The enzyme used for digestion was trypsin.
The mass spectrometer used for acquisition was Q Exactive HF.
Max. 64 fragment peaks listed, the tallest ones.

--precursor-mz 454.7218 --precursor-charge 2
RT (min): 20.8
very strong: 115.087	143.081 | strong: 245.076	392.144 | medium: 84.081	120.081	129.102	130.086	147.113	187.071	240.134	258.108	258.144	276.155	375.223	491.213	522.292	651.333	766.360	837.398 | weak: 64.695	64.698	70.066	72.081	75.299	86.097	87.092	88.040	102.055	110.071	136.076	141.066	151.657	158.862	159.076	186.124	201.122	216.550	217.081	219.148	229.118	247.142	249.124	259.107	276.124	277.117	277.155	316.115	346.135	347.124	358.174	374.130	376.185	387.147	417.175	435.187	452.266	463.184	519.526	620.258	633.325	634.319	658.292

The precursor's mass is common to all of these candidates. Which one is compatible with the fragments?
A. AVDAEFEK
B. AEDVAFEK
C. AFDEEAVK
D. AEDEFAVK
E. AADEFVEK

E.

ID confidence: near certain
Peak annotations: 147.113 [y1], 276.155 [y2], 375.223 [y3], 522.292 [y4], 651.333 [y5], 766.360 [y6], 837.398 [y7], 143.081 [b2], 258.108 [b3], 387.147 [b4], 129.102 [y1-18], 130.086 [y1-17], 258.144 [y2-18], 633.325 [y5-18], 115.087 [a2], 159.076 [internal AD-28], 187.071 [internal AD], 201.122 [internal VE-28], 217.081 [internal DE-28], 219.148 [internal FV-28], 229.118 [internal VE], 245.076 [internal DE], 247.142 [internal FV], 249.124 [internal EF-28], 259.107 [internal EF-18], 277.117 [internal EF], 316.115 [internal ADE], 358.174 [internal EFV-18], 376.185 [internal EFV], 392.144 [internal DEF], 463.184 [internal ADEF], 491.213 [internal DEFV], 72.081 [immonium V], 84.081 [immonium K-17], 88.040 [immonium D], 102.055 [immonium E], 120.081 [immonium F]